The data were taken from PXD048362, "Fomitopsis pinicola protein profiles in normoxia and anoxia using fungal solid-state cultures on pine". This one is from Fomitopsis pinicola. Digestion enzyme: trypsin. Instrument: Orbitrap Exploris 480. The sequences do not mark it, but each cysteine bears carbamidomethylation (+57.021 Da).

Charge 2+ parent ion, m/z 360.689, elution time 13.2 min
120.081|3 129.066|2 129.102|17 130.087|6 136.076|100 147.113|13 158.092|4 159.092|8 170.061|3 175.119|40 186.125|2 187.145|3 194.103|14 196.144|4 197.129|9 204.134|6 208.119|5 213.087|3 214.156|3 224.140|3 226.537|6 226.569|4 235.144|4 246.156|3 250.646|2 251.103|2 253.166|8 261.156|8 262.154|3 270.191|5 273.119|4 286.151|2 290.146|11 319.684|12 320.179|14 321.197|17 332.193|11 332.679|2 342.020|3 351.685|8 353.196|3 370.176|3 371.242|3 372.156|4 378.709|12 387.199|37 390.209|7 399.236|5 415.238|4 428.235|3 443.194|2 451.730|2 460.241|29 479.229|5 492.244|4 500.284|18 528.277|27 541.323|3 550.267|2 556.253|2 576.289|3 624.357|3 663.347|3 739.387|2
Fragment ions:
129.102: y1-H2O
130.087: y1-NH3
147.113: y1
186.125: y2-H2O
204.134: y2
214.156: a2
224.140: b2-H2O
261.156: y3
332.193: y4
351.685: parent-H2O++
372.156: b3-NH3
443.194: b4-NH3
479.229: y5
556.253: b6-H2O
Peptide call: QLM(+15.99)AGGK (0.90)
Mods: oxidation on M3
Chemical formula: C29H53N9O10S
Calculated monoisotopic mass: 719.3636 Da
Explained intensity: 16%
Backbone bonds with an ion: 5 of 6
Residues whose order the peaks leave open: Q1-L2